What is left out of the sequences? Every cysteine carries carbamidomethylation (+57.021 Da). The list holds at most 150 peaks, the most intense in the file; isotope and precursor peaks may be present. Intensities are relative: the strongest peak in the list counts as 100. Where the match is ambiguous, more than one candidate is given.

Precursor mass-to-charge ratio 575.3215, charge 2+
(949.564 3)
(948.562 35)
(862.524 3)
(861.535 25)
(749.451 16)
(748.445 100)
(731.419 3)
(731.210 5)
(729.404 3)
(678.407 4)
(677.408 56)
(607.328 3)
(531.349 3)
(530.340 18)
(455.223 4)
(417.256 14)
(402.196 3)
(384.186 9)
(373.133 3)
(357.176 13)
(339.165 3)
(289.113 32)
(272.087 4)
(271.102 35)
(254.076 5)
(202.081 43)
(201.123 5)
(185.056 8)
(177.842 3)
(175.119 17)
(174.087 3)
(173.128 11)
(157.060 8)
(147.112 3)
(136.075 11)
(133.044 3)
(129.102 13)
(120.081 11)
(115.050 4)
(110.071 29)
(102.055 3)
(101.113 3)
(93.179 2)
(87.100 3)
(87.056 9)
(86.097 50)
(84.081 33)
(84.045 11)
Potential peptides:
- SNSLAFIK(+114.04)R	confident, 99%
PTMs: a diglycine remnant of ubiquitin on K8 | Calculated mass: 1148.6302 Da | Precursor error: -1.5 ppm | Matched intensity: 76% | Bonds covered: 7 of 8 | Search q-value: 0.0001 | Measured neutral mass: 1148.628 Da
Interpreted peaks:
86.097	Imm-L/I
87.056	Imm-N
87.100	Imm-L/I M+1
120.081	Imm-F
173.128	int. SL-CO
174.087	a2
175.119	y1
185.056	b2-NH3
201.123	int. SL
202.081	b2
271.102	b3-H2O
272.087	b3-NH3
289.113	b3
384.186	b4-H2O
402.196	b4
417.256	y2
455.223	b5-H2O
530.340	y3
677.408	y4
678.407	y4 M+1
731.419	y5-NH3
748.445	y5
749.451	y5 M+1
861.535	y6
948.562	y7
949.564	y7 M+1

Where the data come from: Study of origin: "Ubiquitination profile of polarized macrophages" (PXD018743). The sample material stems from Mus musculus. Experimental condition: material: macrophages; treatment: interleukin-4; extract: K-ε-GG ubiquitin remnant peptide enrichment. Protein digestion was performed with trypsin. The spectra come from Q Exactive, and fragmentation was by HCD.